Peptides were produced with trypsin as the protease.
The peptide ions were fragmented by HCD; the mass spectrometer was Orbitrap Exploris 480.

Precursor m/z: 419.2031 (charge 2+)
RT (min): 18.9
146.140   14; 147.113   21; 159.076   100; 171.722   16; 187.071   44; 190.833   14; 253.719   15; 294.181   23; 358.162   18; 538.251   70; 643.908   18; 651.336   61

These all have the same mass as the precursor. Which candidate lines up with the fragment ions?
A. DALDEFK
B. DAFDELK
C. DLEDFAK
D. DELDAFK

Option A.

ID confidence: high, 98%
Marked peaks: a2 159.076; y4 538.251; y5 651.336; b2 187.071; y2 294.181; y1 147.113; int(LDE) 358.162